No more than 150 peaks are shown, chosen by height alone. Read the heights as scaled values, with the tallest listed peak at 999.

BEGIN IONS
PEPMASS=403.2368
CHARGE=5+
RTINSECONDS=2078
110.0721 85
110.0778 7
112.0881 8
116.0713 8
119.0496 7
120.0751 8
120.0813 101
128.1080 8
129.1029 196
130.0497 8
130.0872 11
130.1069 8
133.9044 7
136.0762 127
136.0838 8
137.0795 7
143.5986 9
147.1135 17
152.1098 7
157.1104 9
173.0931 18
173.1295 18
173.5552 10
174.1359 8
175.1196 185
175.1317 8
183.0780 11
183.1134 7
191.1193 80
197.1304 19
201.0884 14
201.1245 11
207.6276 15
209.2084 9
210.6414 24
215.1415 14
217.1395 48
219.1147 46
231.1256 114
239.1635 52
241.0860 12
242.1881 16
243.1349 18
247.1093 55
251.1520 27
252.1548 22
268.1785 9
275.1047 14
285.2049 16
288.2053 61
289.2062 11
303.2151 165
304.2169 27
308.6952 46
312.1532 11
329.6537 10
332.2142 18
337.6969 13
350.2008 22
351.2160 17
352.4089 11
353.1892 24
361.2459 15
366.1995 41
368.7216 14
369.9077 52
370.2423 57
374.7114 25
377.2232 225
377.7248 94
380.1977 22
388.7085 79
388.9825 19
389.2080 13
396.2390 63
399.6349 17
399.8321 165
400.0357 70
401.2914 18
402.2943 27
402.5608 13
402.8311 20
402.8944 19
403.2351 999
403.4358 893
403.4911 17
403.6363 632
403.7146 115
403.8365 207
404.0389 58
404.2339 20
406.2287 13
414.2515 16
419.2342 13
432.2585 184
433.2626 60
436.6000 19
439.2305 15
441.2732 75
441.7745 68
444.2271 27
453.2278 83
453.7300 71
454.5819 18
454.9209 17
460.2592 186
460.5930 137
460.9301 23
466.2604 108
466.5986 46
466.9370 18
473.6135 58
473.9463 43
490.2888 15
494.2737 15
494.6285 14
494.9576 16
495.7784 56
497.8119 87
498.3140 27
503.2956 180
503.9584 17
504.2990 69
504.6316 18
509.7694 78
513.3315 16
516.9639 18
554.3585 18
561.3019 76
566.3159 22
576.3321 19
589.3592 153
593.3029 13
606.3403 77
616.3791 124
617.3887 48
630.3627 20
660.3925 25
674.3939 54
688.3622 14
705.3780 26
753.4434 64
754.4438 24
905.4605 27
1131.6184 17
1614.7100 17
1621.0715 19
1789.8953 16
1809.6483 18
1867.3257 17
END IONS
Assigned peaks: 175.12: y1+, 303.22: y2+, 152.11: y2++, 432.26: y3+, 503.30: y4+, 616.38: y5+, 308.70: y5++, 753.44: y6+, 377.22: y6++, 441.27: y7++, 497.81: y8++, 332.21: y8+++, 554.36: y9++, 369.91: y9+++, 436.60: y11+++, 285.20: b2+, 576.33: b4+, 705.38: b5+, 353.19: b5++, 388.71: b6++, 905.46: b7+, 453.23: b7++, 509.77: b8++, 1131.62: b9+, 566.32: b9++, 630.36: b10++, 466.26: b11+++, 503.96: b12+++, 157.11: y1-H2O+, 143.60: y2-NH3++, 414.25: y3-H2O+, 207.63: y3-H2O++, 268.18: b2-NH3+, 380.20: b6-NH3++, 444.23: b7-H2O++, 399.63: p-H2O^5, 399.83: p-NH3^5, 403.24: p^5, 173.09: EA-CO internal, 183.08: EA-H2O internal, 201.09: EA internal, 215.14: EL-CO internal, 242.19: LK internal, 243.13: EL internal, 251.15: HL internal, 110.07: imm(H), 112.09: imm(R-NH3), 136.08: imm(Y), 137.08: imm(Y) 13C, 304.22: y2+ 13C, 370.24: y9+++ 13C, 377.72: y6++ 13C, 389.21: b6++ 13C, 400.04: p-NH3^5 13C, 403.44: p^5 13C, 403.64: p^5 13C2, 403.84: p^5 13C3, 433.26: y3+ 13C, 441.77: y7++ 13C, 453.73: b7++ 13C, 466.60: b11+++ 13C, 466.94: b11+++ 13C2, 498.31: y8++ 13C, 504.30: y4+ 13C, 754.44: y6+ 13C
Proposed sequence: RKYQEAELLKHLAEKR - very strong
Modifications: none
Molecular formula: C89H150N28O25
Share of listed intensity explained: 68%
Bonds covered: 13 of 15
Protein match: Stathmin-4 (STMN4, Q9H169)
Residues: 105-120
Observed mass: 2011.148 Da
Stretches of unproven order: R1-K2, Y3-Q4

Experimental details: organism=Homo sapiens. enzyme=trypsin. Note that fragmentation was by HCD.